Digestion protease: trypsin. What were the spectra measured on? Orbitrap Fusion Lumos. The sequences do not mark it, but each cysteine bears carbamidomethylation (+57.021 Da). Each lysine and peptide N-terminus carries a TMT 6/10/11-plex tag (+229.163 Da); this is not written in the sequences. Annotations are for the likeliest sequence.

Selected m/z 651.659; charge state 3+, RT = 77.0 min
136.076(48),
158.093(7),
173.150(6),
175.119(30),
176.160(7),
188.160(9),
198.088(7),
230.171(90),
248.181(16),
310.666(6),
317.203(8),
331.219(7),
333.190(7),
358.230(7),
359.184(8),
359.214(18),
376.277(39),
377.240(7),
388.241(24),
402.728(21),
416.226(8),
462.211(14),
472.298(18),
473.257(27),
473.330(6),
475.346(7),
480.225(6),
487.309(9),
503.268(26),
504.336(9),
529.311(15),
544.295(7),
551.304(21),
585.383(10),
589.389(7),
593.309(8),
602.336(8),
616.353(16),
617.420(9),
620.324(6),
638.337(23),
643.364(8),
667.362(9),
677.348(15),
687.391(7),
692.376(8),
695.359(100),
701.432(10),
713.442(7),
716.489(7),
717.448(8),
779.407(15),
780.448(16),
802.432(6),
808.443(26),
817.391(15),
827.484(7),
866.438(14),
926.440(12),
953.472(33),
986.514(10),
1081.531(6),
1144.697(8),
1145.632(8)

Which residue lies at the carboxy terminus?
R, that is, arginine.

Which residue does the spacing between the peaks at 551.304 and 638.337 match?
Between the peaks lies a gap of 87.033, matching serine (S), for which the residue mass is 87.032.

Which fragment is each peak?
b5 (695.359), cleaved tag (230.171), immonium Y (136.076), y9-CH4SO (953.472), y1 (175.119), b6 (808.443), b2 (388.241), b4 (638.337), b3 (551.304), a6 (780.448), y7-CH4SO (779.407), y5-CH4SO (529.311), b5-H2O (677.348), y8-CH4SO (866.438), y4-H2O (462.211), a5 (667.362), b1 (317.203), y5 (593.309), y6-CH4SO (692.376), y4-CH4SO (416.226), y3 (333.190), y1-NH3 (158.093), y10-CH4SO (1081.531), y4 (480.225), b4-H2O (620.324)

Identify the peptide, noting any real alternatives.
SAYSGLQSSSYLM(ox)SAR (99%)